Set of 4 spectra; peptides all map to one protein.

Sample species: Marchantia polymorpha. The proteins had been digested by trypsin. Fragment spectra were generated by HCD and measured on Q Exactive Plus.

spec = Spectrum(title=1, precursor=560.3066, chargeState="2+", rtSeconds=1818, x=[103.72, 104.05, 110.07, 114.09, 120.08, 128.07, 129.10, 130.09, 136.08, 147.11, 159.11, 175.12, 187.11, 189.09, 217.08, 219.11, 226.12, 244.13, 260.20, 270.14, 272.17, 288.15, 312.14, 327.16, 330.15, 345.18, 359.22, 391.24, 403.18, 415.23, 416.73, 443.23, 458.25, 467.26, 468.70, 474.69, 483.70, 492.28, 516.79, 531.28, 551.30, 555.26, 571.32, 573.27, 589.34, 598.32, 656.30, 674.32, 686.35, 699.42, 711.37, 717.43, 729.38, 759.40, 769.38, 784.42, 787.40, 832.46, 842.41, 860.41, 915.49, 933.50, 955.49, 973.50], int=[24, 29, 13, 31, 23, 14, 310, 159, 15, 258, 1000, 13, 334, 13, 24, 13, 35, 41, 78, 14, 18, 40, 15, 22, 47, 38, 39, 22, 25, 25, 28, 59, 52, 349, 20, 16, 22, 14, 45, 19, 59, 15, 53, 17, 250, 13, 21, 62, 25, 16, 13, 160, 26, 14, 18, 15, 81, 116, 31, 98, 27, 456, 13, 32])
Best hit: SVTDKPTMIK - 99%
Marked peaks:
104.05 → immonium M
129.10 → y1-H2O
130.09 → y1-NH3
147.11 → y1
159.11 → a2
187.11 → b2
189.09 → internal-TD-CO
217.08 → internal-TD
244.13 → internal-DK
260.20 → y2
270.14 → b3-H2O
288.15 → b3
312.14 → internal-PTM-H2O
327.16 → internal-TDK-H2O
330.15 → internal-PTM
345.18 → internal-TDK
359.22 → y6^2+
391.24 → y3
403.18 → b4
416.73 → y7^2+
443.23 → internal-PTMI
458.25 → y8-H2O^2+
467.26 → y8^2+
492.28 → y4
516.79 → y9^2+
531.28 → b5
551.30 → p-H2O^2+
571.32 → y5-H2O
589.34 → y5
699.42 → y6-H2O
711.37 → b7-H2O
717.43 → y6
729.38 → b7
832.46 → y7
842.41 → b8-H2O
860.41 → b8
915.49 → y8-H2O
933.50 → y8
955.49 → b9-H2O
973.50 → b9

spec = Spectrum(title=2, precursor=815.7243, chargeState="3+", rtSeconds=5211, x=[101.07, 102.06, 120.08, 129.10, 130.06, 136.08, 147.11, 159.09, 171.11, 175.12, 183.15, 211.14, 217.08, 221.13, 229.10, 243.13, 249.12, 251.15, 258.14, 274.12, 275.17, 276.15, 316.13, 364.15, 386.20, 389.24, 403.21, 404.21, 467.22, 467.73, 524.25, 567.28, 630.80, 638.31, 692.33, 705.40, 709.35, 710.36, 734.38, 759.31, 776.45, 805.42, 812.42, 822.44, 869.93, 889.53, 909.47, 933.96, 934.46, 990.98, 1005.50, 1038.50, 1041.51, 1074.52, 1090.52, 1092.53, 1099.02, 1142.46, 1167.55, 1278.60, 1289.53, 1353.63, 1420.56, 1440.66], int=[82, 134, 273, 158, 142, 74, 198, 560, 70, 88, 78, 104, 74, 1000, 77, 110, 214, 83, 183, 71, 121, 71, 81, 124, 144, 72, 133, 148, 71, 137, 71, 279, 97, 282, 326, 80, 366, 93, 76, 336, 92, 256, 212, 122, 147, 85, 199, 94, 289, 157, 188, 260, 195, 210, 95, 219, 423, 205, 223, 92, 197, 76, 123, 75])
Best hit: HLTDGPALEASWEESLAAYEQK - 99%
Marked peaks:
101.07 → immonium Q
102.06 → immonium E
129.10 → y1-H2O
136.08 → immonium Y
147.11 → y1
159.09 → immonium W
217.08 → internal-TD
243.13 → internal-LE
251.15 → b2
258.14 → y2-NH3
274.12 → internal-SW
275.17 → y2
316.13 → internal-WE
364.15 → internal-AYE
386.20 → y3-H2O
403.21 → b8^2+
404.21 → y3
467.22 → b4
467.73 → b9^2+
524.25 → b5
567.28 → y4
630.80 → b12-H2O^2+
638.31 → y5
692.33 → b7
709.35 → y6
805.42 → b8
822.44 → y7
909.47 → y8
934.46 → b9
1005.50 → b10
1038.50 → y9
1074.52 → b11-H2O
1092.53 → b11
1167.55 → y10
1278.60 → b12
1353.63 → y11
1440.66 → y12

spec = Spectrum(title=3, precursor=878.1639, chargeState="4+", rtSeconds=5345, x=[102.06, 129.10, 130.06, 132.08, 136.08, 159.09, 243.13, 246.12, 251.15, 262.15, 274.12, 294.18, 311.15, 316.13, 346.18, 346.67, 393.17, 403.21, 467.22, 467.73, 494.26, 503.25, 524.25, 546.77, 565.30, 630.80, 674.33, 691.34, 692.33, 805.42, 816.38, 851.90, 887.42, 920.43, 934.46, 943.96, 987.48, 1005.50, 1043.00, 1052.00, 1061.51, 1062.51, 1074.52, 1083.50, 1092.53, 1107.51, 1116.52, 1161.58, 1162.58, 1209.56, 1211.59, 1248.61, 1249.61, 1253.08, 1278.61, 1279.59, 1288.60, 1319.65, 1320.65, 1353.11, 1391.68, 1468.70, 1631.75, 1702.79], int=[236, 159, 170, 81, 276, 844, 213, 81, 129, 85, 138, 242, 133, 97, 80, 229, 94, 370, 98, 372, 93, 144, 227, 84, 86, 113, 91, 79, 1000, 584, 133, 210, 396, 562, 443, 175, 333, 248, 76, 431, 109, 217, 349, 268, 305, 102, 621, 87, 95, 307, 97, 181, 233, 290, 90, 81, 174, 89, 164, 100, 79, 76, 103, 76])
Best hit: HLTDGPALEASWEESLAAYEQKYPEEAAEFK - 99%
Marked peaks:
102.06 → immonium E
129.10 → y1-H2O
136.08 → immonium Y
159.09 → immonium W
243.13 → internal-LE
246.12 → internal-SW-CO
251.15 → b2
274.12 → internal-SW
294.18 → y2
311.15 → b6^2+
316.13 → internal-WE
346.67 → b7^2+
403.21 → b8^2+
467.22 → b4
467.73 → b9^2+
494.26 → y4
503.25 → b10^2+
524.25 → b5
546.77 → b11^2+
565.30 → y5
630.80 → b12-H2O^2+
674.33 → b7-H2O
692.33 → b7
805.42 → b8
816.38 → y13^2+
851.90 → y14^2+
887.42 → y15^2+
920.43 → y8
934.46 → b9
943.96 → y16^2+
987.48 → y17^2+
1005.50 → b10
1043.00 → y18-H2O^2+
1052.00 → y18^2+
1074.52 → b11-H2O
1083.50 → y9
1092.53 → b11
1107.51 → y19-H2O^2+
1116.52 → y19^2+
1209.56 → y20^2+
1211.59 → y10
1253.08 → y21^2+
1278.61 → b12
1279.59 → y22-H2O^2+
1288.60 → y22^2+
1353.11 → y23^2+
1468.70 → y12
1631.75 → y13
1702.79 → y14

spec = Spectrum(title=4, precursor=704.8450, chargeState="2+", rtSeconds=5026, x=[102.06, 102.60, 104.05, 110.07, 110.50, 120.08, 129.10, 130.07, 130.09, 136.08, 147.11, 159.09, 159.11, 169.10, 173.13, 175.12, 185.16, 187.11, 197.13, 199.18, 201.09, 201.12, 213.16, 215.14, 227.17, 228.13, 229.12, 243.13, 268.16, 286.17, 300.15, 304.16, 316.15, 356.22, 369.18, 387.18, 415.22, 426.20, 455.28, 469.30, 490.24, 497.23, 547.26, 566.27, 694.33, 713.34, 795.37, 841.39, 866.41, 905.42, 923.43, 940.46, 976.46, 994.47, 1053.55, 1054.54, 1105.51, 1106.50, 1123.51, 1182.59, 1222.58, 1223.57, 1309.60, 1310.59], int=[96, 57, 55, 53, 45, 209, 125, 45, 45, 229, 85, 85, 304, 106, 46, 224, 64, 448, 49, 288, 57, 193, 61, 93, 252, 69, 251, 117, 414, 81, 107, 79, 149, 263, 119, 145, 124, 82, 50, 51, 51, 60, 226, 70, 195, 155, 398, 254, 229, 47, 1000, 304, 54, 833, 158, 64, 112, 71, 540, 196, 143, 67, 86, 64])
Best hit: VSVEAGATFGWER - 99%
Marked peaks:
102.06 → immonium E
120.08 → immonium F
159.09 → immonium W
159.11 → a2
169.10 → b2-H2O
175.12 → y1
187.11 → b2
201.09 → internal-EA
201.12 → internal-VE-CO
229.12 → internal-VE
268.16 → b3-H2O
286.17 → b3
300.15 → internal-VEA
304.16 → y2
316.15 → internal-SVE
387.18 → internal-SVEA
415.22 → b4
490.24 → y3
547.26 → y4
694.33 → y5
795.37 → y6
866.41 → y7
905.42 → y8-H2O
923.43 → y8
976.46 → y9-H2O
994.47 → y9
1105.51 → y10-H2O
1106.50 → y10-NH3
1123.51 → y10
1222.58 → y11
1309.60 → y12

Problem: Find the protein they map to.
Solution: transketolase (AXG93_3340s1130, A0A176VV86).

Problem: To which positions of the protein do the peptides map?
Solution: SVTDKPTMIK (448-457), HLTDGPALEASWEESLAAYEQK (512-533), HLTDGPALEASWEESLAAYEQKYPEEAAEFK (512-542), VSVEAGATFGWER (823-835).

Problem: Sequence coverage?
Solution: 54 of 877 residues; coverage 6%.